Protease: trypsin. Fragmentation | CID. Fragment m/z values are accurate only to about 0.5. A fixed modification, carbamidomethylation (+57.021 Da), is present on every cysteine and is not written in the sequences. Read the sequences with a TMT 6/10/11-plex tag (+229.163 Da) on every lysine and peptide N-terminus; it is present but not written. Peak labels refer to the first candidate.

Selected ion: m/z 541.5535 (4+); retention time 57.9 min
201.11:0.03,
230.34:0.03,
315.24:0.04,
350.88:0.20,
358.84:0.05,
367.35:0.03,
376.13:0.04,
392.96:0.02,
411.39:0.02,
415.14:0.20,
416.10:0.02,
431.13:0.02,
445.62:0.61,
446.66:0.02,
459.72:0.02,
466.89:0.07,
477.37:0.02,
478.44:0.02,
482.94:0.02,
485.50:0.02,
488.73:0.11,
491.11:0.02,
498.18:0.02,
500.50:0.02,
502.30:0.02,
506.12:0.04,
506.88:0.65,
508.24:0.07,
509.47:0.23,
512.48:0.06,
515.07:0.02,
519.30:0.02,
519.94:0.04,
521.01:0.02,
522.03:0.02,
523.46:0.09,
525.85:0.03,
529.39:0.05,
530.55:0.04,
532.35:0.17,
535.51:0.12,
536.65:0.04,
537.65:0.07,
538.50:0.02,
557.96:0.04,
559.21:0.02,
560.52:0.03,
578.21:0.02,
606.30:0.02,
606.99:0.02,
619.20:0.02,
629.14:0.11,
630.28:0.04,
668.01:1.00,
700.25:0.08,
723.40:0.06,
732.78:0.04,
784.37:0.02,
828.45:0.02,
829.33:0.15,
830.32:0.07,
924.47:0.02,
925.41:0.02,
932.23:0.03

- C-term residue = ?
  It is lysine (K).

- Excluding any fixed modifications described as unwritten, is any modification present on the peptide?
  None to report.

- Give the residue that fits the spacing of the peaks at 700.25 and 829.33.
  With a residue mass of 129.04, glutamate (E) matches the gap of 129.08.

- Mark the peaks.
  {"376.13": "y1", "668.01": "y7^2+", "445.62": "y7^3+", "488.73": "y8^3+", "629.14": "b5", "700.25": "b6", "350.88": "b6^2+", "829.33": "b7", "415.14": "b7^2+", "630.28": "b5 isotope", "830.32": "b7 isotope"}

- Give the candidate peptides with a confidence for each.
  1. AADAAAEPYPEDKK | confident

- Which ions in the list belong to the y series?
  y1, y7 and y8.